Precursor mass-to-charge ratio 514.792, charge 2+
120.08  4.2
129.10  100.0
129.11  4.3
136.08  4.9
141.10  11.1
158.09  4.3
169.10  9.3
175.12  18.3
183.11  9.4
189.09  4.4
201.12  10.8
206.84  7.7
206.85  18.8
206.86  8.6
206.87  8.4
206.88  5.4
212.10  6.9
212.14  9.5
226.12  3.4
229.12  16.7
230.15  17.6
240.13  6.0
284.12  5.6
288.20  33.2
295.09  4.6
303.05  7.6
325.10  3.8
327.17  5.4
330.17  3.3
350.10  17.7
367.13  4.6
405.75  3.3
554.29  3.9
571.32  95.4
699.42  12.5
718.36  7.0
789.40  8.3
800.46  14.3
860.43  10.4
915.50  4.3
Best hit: LDTKGPEIR (secure)
PTMs: none | Chemical formula: C44H77N13O15 | Intensity explained: 47% | Backbone bonds with an ion: 6 of 8 | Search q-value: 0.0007 | Precursor neutral mass: 1027.569 Da
Peak identities:
- 571.32: y5
- 288.20: y2
- 175.12: y1
- 230.15: int. TK
- 229.12: b2
- 800.46: y7
- 699.42: y6
- 201.12: a2
- 212.14: int. TK-18
- 284.12: int. GPE
- 915.50: y8
- 158.09: y1-17
- 554.29: y5-17
- 330.17: b3

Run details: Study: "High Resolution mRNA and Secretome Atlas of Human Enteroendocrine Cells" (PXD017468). The sample material stems from Homo sapiens. Conditions of this sample: material: organoid conditioned medium; treatment: forskolin; dose: 10 µM; time: 24 h secretion after 5 days differentiation; extract: 10 kDa filtrate, endogenous peptides. Proteolytic enzyme: trypsin. How were the spectra acquired? On Q Exactive HF, using HCD.